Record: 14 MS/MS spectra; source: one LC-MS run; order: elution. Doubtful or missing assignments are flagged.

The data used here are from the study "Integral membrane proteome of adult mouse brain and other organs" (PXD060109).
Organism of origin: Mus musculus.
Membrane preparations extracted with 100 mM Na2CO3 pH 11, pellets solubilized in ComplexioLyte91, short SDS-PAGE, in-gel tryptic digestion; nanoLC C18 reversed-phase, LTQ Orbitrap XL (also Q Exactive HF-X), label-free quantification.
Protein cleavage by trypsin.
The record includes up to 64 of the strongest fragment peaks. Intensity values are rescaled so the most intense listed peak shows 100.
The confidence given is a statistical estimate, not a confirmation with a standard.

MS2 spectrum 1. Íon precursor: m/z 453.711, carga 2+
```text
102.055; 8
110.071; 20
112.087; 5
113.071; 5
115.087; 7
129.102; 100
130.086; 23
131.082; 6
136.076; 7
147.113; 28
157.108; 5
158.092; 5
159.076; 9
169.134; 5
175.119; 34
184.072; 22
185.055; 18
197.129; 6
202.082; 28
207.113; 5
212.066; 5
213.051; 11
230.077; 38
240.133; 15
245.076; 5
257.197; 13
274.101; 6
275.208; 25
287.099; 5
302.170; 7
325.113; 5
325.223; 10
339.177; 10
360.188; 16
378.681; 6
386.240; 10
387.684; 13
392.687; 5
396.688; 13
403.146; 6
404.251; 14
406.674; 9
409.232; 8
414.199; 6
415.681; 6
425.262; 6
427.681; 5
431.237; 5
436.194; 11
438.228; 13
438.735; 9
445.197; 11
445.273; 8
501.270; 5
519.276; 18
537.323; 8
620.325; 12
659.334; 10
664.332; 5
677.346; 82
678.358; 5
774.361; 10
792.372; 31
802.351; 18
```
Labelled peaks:
147.11: y1 +K
275.21: y2 +K
404.25: y3 +E
519.28: y4 +D
620.33: y5 +T
677.35: y6 +G
339.18: y6²⁺
792.37: y7 +D
396.69: y7²⁺
230.08: b2 +ND
287.10: b3 +G
129.10: y1-H2O
130.09: y1-NH3
257.20: y2-H2O
386.24: y3-H2O
501.27: y4-H2O
659.33: y6-H2O
774.36: y7-H2O
387.68: y7-H2O²⁺
212.07: b2-H2O
213.05: b2-NH3
202.08: a2
445.20: precursor-NH3²⁺
131.08: int. GT-CO
159.08: int. GT
245.08: int. DE
274.10: int. DGT
403.15: int. GTDE
102.06: immonium E
Peptide: NDGTDEKK - very strong

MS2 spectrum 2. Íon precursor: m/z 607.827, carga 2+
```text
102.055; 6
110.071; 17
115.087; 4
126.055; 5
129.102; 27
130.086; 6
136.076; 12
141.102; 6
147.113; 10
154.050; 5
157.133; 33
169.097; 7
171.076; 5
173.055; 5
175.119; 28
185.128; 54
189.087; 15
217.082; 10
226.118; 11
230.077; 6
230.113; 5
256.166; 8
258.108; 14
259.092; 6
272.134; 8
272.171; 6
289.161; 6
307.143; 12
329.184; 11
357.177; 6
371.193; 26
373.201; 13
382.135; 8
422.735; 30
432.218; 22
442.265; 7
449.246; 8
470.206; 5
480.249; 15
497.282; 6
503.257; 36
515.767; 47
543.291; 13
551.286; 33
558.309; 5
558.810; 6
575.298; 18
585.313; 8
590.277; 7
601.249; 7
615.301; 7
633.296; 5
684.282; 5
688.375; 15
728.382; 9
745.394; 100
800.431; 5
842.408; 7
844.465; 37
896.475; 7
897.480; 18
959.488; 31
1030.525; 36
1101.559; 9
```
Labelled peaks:
175.12: y1 +R
432.22: y4 +GAE
503.26: y5 +A
688.38: y6 +K[+57.0215]
745.39: y7 +G
373.20: y7²⁺
844.47: y8 +V
422.74: y8²⁺
959.49: y9 +D
480.25: y9²⁺
1030.53: y10 +A
515.77: y10²⁺
1101.56: y11 +A
551.29: y11²⁺
185.13: b2 +LA
256.17: b3 +A
371.19: b4 +D
157.13: a2
258.11: int. AAD
357.18: int. AADV
102.06: immonium E
Peptide: LAADVGK[+57.0215]AGAER - moderate

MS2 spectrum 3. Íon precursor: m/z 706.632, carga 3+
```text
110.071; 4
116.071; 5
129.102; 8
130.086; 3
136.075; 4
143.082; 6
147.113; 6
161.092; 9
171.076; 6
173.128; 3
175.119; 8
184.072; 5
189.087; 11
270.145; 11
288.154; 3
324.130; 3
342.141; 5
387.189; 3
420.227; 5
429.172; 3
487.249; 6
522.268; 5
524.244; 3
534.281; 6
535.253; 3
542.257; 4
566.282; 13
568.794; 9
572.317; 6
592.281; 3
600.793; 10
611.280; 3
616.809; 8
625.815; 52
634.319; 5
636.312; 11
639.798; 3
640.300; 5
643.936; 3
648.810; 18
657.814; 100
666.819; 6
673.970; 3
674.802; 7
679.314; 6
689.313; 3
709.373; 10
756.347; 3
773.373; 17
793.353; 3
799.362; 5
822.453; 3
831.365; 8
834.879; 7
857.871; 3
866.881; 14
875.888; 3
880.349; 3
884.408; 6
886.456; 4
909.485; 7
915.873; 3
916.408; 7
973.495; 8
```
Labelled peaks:
147.11: y1 +K
420.23: y3 +C[+57.0215]L
535.25: y4 +D
634.32: y5 +V
880.35: y13²⁺
915.87: y14²⁺ +A
643.94: y15³⁺ +V
189.09: b2 +ST
288.15: b3 +V
129.10: y1-H2O
130.09: y1-NH3
566.28: y9-NH3²⁺
831.37: y13-H3PO4²⁺
866.88: y14-H3PO4²⁺
916.41: y15-H3PO4²⁺
171.08: b2-H2O
270.15: b3-H2O
161.09: a2
673.97: precursor-H3PO4³⁺
110.07: immonium H
Peptide: STVAS[+79.9663]C[+57.0215]M[+15.9949]HRQETVDC[+57.0215]LK - weak or STVASC[+57.0215]M[+15.9949]HRQET[+79.9663]VDC[+57.0215]LK - very weak

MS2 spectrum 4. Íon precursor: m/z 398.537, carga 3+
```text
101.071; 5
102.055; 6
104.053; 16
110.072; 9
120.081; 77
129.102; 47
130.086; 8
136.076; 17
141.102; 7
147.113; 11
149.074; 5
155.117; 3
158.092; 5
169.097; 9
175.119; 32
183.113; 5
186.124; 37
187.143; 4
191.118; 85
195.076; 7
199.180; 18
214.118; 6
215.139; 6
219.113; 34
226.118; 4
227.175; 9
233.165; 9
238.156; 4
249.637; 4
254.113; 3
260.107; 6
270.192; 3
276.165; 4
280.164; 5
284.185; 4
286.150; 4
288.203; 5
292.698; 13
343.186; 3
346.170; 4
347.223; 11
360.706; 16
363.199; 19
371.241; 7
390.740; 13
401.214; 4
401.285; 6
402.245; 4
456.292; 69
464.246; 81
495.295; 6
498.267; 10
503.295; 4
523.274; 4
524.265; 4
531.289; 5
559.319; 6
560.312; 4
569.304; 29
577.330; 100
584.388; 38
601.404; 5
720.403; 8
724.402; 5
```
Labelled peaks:
147.11: y1 +K
495.30: y3 +K[+57.0215]Y
720.40: y5 +PQ
360.71: y5²⁺
260.11: b2 +MQ
129.10: y1-H2O
130.09: y1-NH3
523.27: y8-NH3²⁺
101.07: immonium Q
104.05: immonium M
136.08: immonium Y
Peptide: MQVDPQK[+57.0215]YK - very weak

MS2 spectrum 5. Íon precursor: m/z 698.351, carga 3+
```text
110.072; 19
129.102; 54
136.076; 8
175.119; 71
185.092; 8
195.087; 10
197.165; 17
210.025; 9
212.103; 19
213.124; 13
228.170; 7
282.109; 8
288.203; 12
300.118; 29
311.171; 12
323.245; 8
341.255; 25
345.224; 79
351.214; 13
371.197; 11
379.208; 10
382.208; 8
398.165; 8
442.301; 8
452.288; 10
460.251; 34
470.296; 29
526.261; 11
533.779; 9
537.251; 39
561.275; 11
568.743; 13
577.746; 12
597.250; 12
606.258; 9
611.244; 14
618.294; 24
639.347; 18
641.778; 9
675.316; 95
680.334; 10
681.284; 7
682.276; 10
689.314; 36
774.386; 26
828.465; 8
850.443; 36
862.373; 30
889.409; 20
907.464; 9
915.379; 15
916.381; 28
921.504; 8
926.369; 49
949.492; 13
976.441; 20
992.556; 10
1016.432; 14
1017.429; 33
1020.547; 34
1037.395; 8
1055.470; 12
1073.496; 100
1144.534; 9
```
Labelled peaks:
175.12: y1 +R
561.28: y6
618.29: y7 +G
675.32: y8 +G
774.39: y9 +V
889.41: y10 +D
976.44: y11 +S
1073.50: y12 +P
537.25: y12²⁺
1144.53: y13 +A
639.35: b7
850.44: b9 +PN
1020.55: b11 +VA
311.17: b7-H2O²⁺
992.56: a11
282.11: int. PSD-H2O
300.12: int. PSD
382.21: int. APNV
Peptide: IKTD[-18.0106]GAAPNVAPSDVGGGGGTNR - weak or IKT[-18.0106]DGAAPNVAPSDVGGGGGTNR - weak

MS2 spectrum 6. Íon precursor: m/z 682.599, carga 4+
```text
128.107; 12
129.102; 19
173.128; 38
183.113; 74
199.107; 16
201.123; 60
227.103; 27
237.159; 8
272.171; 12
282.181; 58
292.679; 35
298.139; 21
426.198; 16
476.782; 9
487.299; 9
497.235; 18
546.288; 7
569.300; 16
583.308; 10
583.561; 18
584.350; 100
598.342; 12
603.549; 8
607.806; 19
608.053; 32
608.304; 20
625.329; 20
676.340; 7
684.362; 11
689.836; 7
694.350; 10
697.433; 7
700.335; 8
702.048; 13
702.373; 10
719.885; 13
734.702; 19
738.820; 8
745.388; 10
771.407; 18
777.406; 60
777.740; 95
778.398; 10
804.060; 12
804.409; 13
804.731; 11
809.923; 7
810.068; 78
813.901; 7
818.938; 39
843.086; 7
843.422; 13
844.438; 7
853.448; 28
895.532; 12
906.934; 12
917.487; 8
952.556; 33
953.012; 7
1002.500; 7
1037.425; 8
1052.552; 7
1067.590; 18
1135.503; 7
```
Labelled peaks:
272.17: y2 +PR
487.30: y4 +SK
584.35: y5 +P
292.68: y5²⁺
697.43: y6 +L
895.53: y8 +PT
952.56: y9 +G
476.78: y9²⁺
1067.59: y10 +D
598.34: y11²⁺ +K
684.36: y13²⁺ +GD
719.89: y14²⁺ +A
818.94: y16²⁺ +PT
546.29: y16³⁺
734.70: y21³⁺
810.07: y23³⁺ +PE
843.09: y24³⁺ +V
201.12: b2 +VT
809.92: y16-H2O²⁺
853.45: y17-H3PO4²⁺
917.49: y18-H3PO4²⁺
953.01: y19-H3PO4²⁺
1052.55: y21-H3PO4²⁺
183.11: b2-H2O
282.18: b3-H2O
778.40: b8-H2O
700.34: b14-H2O²⁺
173.13: a2
199.11: int. PT
227.10: int. PE
298.14: int. PEA
426.20: int. PEAQ
497.24: int. PEAQA
625.33: int. PEAQAK
843.42: y24³⁺ isotope
Peptide: VTVPEAQAKS[+79.9663]PTAGDKDGPTLPSKPR - strong

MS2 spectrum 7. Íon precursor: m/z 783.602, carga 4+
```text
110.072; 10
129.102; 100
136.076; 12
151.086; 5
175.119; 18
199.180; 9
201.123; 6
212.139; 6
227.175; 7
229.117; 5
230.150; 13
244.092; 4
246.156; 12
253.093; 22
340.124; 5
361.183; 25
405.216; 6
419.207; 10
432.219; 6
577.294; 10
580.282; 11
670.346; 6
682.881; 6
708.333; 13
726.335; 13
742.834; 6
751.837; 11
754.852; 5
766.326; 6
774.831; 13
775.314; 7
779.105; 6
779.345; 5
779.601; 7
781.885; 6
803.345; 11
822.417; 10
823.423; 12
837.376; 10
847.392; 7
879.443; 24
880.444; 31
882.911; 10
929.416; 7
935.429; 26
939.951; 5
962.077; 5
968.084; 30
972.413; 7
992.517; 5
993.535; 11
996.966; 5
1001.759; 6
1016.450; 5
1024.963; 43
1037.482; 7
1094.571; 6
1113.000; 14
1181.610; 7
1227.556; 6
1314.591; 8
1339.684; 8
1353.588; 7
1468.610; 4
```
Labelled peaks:
175.12: y1 +R
577.29: y5
708.33: y6 +M
837.38: y7 +E
1037.48: y9 +SL
1353.59: y13
1468.61: y14 +D
803.35: y15²⁺ +H
972.41: y19²⁺
1113.00: y22²⁺ +PAL
968.08: y28³⁺
1001.76: y29³⁺ +T
230.15: b2 +KT
212.14: b2-H2O
405.22: b8-H3PO4²⁺
754.85: b15-H2O²⁺
779.11: precursor-H2O⁴⁺
779.35: precursor-NH3⁴⁺
110.07: immonium H
779.60: precursor-NH3⁴⁺ isotope
Peptide: KTPEGRAS[+79.9663]PALGSGHHDGSGDSLEMSSLDR - moderate

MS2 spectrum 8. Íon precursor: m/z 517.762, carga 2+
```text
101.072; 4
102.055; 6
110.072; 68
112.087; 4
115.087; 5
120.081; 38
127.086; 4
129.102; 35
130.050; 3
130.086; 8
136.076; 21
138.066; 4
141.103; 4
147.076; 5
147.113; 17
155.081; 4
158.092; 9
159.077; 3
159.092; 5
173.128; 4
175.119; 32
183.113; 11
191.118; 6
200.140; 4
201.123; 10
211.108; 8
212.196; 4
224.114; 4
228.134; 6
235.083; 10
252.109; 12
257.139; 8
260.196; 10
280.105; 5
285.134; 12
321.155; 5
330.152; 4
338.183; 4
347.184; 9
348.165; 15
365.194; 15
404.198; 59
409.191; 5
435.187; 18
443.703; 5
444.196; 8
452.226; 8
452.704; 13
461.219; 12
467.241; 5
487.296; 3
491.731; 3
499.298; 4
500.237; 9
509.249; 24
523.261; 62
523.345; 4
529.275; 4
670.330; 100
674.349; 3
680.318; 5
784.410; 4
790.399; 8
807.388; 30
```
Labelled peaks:
175.12: y1 +R
338.18: y2 +Y
452.23: y3 +N
523.26: y4 +A
670.33: y5 +F
807.39: y6 +H
404.20: y6²⁺
461.22: y7²⁺ +N
228.13: b2 +LN
365.19: b3 +H
158.09: y1-NH3
321.16: y2-NH3
452.70: y7-NH3²⁺
211.11: b2-NH3
347.18: b3-H2O
348.17: b3-NH3
680.32: b6-NH3
200.14: a2
509.25: precursor-NH3²⁺
224.11: int. NH-CO
252.11: int. NH
257.14: int. HF-CO
285.13: int. HF
110.07: immonium H
112.09: immonium R-NH3
120.08: immonium F
136.08: immonium Y
Peptide: LNHFANYR - very strong

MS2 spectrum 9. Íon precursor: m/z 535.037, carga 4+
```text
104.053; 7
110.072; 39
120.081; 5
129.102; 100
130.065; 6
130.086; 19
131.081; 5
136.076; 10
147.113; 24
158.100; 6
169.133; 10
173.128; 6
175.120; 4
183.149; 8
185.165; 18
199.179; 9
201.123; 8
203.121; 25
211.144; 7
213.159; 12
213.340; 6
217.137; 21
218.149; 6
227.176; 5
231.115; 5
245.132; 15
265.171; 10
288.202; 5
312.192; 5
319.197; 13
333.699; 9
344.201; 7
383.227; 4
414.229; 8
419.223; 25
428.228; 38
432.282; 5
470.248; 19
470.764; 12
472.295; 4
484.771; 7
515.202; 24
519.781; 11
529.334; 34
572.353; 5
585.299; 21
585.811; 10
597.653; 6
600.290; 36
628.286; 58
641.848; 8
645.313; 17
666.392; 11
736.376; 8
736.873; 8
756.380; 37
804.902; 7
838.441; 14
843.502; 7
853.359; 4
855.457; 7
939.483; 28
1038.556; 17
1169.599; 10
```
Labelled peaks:
147.11: y1 +K
218.15: y2 +A
319.20: y3 +T
432.28: y4 +I
529.33: y5 +P
265.17: y5²⁺
666.39: y6 +H
333.70: y6²⁺
838.44: y8 +GD
939.48: y9 +T
470.25: y9²⁺
1038.56: y10 +V
519.78: y10²⁺
1169.60: y11 +M
585.30: y11²⁺
641.85: y12²⁺ +I
515.20: b5
628.29: b6 +I
756.38: b7 +K
855.46: b8 +V
428.23: b8²⁺
484.77: b9²⁺ +I
736.38: b14²⁺
804.90: b15²⁺ +H
129.10: y1-H2O
130.09: y1-NH3
201.12: y2-NH3
419.22: b8-H2O²⁺
600.29: a6
183.15: int. PI-CO
185.17: int. VI-CO
203.12: int. MV-CO
211.14: int. PI
213.16: int. VI
217.14: int. IM-CO
231.12: int. MV
245.13: int. IM
312.19: int. PIT
344.20: int. VIM
383.23: int. PITA
472.30: int. KVIM
104.05: immonium M
110.07: immonium H
736.87: b14²⁺ isotope
Peptide: C[+39.9949]RSAGIKVIMVTGDHPITAK - moderate

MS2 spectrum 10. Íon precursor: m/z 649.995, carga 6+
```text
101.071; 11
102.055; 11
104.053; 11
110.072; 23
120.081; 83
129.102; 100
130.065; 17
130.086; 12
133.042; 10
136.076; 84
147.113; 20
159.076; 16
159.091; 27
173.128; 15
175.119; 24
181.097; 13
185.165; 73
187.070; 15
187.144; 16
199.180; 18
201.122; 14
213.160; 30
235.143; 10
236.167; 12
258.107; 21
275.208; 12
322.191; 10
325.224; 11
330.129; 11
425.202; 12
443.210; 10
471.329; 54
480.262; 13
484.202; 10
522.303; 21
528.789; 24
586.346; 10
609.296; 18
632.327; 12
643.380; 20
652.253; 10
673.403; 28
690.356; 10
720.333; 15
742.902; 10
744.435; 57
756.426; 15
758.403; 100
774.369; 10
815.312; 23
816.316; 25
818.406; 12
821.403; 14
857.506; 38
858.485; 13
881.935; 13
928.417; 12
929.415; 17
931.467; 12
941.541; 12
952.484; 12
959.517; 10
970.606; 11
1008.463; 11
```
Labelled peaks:
147.11: y1 +K
275.21: y2 +K
471.33: y4 +PV
236.17: y4²⁺
643.38: y6 +GD
322.19: y6²⁺
758.40: y7 +N[+0.9840]
213.16: b2 +IV
129.10: y1-H2O
130.09: y1-NH3
185.17: a2
159.08: int. GT
173.13: int. VT-CO
201.12: int. VT
258.11: int. QE
325.22: int. VKP
101.07: immonium Q
102.06: immonium E
104.05: immonium M
110.07: immonium H
120.08: immonium F
133.04: immonium C(cam)
136.08: immonium Y
Peptide: IVTIHQEPFVYVKPTMSDGTC[+57.0215]KEEFTVN[+0.9840]GDPVKK - weak

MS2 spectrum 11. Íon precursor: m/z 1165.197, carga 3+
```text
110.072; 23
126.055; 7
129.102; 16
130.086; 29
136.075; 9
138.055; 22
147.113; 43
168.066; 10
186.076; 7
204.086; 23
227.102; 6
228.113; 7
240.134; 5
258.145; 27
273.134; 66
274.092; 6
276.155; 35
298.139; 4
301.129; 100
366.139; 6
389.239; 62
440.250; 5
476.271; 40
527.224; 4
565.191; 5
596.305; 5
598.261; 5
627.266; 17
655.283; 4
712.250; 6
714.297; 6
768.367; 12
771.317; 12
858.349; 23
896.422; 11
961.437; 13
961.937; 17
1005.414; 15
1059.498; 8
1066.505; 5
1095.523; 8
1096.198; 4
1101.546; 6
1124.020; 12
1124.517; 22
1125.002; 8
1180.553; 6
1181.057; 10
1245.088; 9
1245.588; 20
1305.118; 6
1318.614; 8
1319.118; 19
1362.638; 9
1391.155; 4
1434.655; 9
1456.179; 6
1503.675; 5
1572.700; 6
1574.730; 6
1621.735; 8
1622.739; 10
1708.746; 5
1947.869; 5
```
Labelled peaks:
147.11: y1 +K
276.16: y2 +E
389.24: y3 +L
476.27: y4 +S
627.27: y5 +C[+47.9847]
714.30: y6 +S
771.32: y7 +G
858.35: y8 +S
1005.41: y9 +F
1572.70: y14
301.13: b2 +HY
527.22: b4 +PE
598.26: b5 +A
655.28: b6 +G
768.37: b7 +I
896.42: b8 +Q
1059.50: b9 +Y
1708.75: b16
961.44: b18²⁺ +GR
1066.51: b20²⁺ +PL
1124.02: b21²⁺ +D
1180.55: b22²⁺ +I
1245.09: b23²⁺ +E
1318.61: b24²⁺ +F
129.10: y1-H2O
130.09: y1-NH3
258.15: y2-H2O
273.13: a2
227.10: int. PE
298.14: int. PEA
596.31: int. PEAGIQ
110.07: immonium H
136.08: immonium Y
961.94: b18²⁺ isotope
1124.52: b21²⁺ isotope
1181.06: b22²⁺ isotope
1245.59: b23²⁺ isotope
1319.12: b24²⁺ isotope
Peptide: HYPEAGIQYSSTTTGDGRPLDIEFSGSC[+47.9847]SLEK - strong

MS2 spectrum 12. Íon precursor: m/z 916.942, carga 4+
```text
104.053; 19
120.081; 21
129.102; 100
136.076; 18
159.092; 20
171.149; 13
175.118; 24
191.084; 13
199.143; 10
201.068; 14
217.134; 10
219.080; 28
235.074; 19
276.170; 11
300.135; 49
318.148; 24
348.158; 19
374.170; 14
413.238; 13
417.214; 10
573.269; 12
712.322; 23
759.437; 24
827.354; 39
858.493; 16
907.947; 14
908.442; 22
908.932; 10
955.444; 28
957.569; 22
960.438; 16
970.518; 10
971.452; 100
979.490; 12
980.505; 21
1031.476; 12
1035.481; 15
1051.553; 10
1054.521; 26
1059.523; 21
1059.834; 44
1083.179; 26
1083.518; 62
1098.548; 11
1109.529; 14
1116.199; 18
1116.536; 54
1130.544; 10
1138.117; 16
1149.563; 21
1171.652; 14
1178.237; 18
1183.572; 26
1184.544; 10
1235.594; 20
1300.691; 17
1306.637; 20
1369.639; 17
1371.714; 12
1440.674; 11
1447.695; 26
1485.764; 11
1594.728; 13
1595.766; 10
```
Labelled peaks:
175.12: y1 +R
712.32: y6
827.35: y7 +D
955.44: y8 +K
1054.52: y9 +V
1183.57: y10 +E
1369.64: y11 +W
1440.67: y12 +A
971.45: y16²⁺
1035.48: y17²⁺ +K
1059.52: y26³⁺
1083.18: y27³⁺ +A
1116.20: y28³⁺ +V
1178.24: y30³⁺ +SV
219.08: b2 +MS
318.15: b3 +V
417.21: b4 +V
1098.55: b10
1447.70: b13 +YAD
1594.73: b14 +F
348.16: y6-NH3²⁺
201.07: b2-H2O
300.14: b3-H2O
191.08: a2
171.15: int. VV-CO
199.14: int. VV
276.17: int. FK
374.17: int. PFE
573.27: int. PFEQA
104.05: immonium M
120.08: immonium F
136.08: immonium Y
159.09: immonium W
1083.52: y27³⁺ isotope
1116.54: y28³⁺ isotope
Peptide: MSVVAPVREEYADFKPFEQAWEVKDTYEGSR selected as M+1 - very strong

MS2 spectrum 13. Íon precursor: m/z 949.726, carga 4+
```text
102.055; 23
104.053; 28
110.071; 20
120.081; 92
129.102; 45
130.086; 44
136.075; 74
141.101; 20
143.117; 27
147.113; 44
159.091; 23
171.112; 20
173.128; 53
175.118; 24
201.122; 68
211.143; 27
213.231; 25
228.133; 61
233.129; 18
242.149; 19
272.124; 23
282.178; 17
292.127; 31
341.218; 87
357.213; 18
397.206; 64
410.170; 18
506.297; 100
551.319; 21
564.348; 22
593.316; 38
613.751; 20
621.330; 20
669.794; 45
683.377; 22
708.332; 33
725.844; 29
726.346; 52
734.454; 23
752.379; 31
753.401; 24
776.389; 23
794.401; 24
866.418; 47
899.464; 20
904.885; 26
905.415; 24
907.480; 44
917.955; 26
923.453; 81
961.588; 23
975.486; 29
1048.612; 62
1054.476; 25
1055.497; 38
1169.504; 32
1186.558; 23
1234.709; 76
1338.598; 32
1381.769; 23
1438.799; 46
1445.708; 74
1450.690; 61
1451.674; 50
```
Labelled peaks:
147.11: y1 +K
506.30: y4 +PYV
621.33: y5 +D
866.42: y8 +GTS
923.45: y9 +G
1054.48: y10 +M
1169.50: y11 +D
1450.69: y14 +PAL
725.84: y14²⁺
917.96: y18²⁺
201.12: b2 +SL
1338.60: b11
1451.67: b12 +L
129.10: y1-H2O
130.09: y1-NH3
173.13: a2
272.12: int. AAE
397.21: int. PALD
102.06: immonium E
104.05: immonium M
120.08: immonium F
136.08: immonium Y
Peptide: SLDYDFQNNQLLVGIIQAAELPALDMGGTSDPYVK - strong

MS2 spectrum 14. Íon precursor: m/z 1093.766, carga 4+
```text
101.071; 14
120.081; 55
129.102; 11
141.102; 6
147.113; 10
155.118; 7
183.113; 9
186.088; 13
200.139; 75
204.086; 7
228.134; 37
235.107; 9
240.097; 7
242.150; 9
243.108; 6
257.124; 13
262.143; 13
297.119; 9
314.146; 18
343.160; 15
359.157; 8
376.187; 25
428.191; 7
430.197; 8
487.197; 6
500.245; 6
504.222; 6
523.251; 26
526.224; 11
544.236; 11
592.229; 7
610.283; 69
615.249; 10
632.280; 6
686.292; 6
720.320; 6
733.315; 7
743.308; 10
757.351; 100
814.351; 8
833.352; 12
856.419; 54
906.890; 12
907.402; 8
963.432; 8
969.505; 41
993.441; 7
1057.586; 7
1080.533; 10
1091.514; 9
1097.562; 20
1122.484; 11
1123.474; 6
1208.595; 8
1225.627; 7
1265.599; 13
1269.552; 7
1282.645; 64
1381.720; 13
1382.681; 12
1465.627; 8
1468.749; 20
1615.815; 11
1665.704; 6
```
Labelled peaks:
147.11: y1 +K
262.14: y2 +D
376.19: y3 +N
523.25: y4 +F
610.28: y5 +S
757.35: y6 +F
856.42: y7 +V
969.51: y8 +L
1097.56: y9 +Q
1225.63: y10 +Q
1282.65: y11 +G
1381.72: y12 +V
1468.75: y13 +S
1615.82: y14 +F
228.13: b2 +NI
343.16: b3 +D
430.20: b4 +S
544.24: b5 +N
632.28: b11²⁺
1465.63: b13 +MA
733.32: b13²⁺
1665.70: b15 +AE
833.35: b15²⁺
906.89: b16²⁺ +F
963.43: b17²⁺ +I
129.10: y1-H2O
359.16: y3-NH3
1080.53: y9-NH3
1208.60: y10-NH3
526.22: b5-H2O
200.14: a2
186.09: int. GQ
235.11: int. FS
242.15: int. IQ
243.11: int. NQ
257.12: int. QQ
314.15: int. NQA
428.19: int. NNQA
504.22: int. QFNN
592.23: int. PYDTD
720.32: int. PYDTDK
101.07: immonium Q
120.08: immonium F
Peptide: NIDSNPYDTDKMAAEFIQQFNNQAFSVGQQLVFSFNDK selected as M+1 - strong